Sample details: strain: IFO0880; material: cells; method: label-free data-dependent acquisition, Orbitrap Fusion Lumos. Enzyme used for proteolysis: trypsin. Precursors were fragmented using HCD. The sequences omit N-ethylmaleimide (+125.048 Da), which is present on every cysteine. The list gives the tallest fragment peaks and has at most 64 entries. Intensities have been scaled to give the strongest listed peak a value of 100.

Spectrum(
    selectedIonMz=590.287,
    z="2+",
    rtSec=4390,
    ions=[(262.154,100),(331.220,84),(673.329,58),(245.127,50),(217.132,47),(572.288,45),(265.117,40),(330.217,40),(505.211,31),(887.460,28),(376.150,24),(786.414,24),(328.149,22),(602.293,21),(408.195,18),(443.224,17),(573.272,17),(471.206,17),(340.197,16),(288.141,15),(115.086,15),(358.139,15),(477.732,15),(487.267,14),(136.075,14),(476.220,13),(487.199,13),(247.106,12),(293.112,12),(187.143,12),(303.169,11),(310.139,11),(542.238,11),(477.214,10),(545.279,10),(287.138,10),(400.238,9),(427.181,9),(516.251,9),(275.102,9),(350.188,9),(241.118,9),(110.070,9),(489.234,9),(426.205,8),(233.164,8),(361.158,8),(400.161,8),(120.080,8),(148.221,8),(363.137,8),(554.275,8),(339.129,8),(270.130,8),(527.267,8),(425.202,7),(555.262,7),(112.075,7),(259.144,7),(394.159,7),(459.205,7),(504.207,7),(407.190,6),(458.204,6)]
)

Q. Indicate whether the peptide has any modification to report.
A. No modification to report.

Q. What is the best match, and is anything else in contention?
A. EYTLADFHAL
Estimated probability: 99%

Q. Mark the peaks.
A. 110.07 (Imm-H) | 120.08 (Imm-F) | 136.08 (Imm-Y) | 265.12 (a2) | 275.10 (b2-H2O) | 293.11 (b2) | 340.20 (y3) | 376.15 (b3-H2O) | 394.16 (b3) | 400.16 (int(DFH)) | 487.27 (y4) | 489.23 (b4-H2O) | 602.29 (y5) | 673.33 (y6) | 786.41 (y7) | 887.46 (y8)

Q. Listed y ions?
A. y3, y4, y5, y6, y7 and y8.